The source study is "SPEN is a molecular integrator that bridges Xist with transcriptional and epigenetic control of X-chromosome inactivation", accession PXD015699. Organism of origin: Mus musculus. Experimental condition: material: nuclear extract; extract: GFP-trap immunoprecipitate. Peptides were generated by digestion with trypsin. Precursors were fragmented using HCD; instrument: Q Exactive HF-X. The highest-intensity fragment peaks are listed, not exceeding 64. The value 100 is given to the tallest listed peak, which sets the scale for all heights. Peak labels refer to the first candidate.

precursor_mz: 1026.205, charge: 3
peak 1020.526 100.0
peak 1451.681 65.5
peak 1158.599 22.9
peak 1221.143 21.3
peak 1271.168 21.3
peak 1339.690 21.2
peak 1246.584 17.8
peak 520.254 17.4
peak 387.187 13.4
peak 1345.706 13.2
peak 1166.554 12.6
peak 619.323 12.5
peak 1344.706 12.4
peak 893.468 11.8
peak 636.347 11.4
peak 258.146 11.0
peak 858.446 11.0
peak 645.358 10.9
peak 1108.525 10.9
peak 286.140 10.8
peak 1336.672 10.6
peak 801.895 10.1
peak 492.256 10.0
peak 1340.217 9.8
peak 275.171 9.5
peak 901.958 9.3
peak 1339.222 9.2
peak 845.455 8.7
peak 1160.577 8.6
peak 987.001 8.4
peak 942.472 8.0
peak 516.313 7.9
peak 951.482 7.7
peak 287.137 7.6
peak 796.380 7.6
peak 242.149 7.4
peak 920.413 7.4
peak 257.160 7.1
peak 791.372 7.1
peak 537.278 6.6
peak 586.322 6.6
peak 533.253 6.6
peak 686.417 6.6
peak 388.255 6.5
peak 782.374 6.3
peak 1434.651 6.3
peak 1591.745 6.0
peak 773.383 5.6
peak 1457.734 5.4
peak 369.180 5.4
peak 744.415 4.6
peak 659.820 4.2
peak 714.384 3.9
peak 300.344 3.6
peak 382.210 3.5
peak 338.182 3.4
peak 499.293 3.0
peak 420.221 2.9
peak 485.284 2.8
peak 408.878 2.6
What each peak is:
275.171	y2+
388.255	y3+
516.313	y4+
645.358	y5+
744.415	y6+
1158.599	y10+
1344.706	y12+
1221.143	y22++
1339.222	y24++
287.137	b3+
537.278	b5+
636.347	b6+
257.160	y2-H2O+
258.146	y2-NH3+
499.293	y4-NH3+
382.210	b4-H2O+
520.254	b5-NH3+
619.323	b6-NH3+
338.182	b7-H2O++
791.372	b8-NH3+
920.413	b9-NH3+
659.820	b12-NH3++
773.383	b14-NH3++
801.895	b15-NH3++
858.446	b16-NH3++
901.958	b17-NH3++
951.482	b18-NH3++
987.001	b19-NH3++
1336.672	b25-NH3++
1020.526	parent-NH3+++
242.149	internal-QL
1345.706	y12+ isotope
Candidates, best first:
  QGTLHVGDEIREINGISVANQTVEQLQK: very likely, 90%
PTMs: none
Elemental formula: C130H218N40O46
Bond coverage: 11 of 27
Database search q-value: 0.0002
From protein: Peripheral plasma membrane protein CASK (Cask, O70589)
Position in protein: 527-554
Organism: Mus musculus
Order taken from the database: Q1-T3, G7-I16, S17-V18, A19-T22, Q27-K28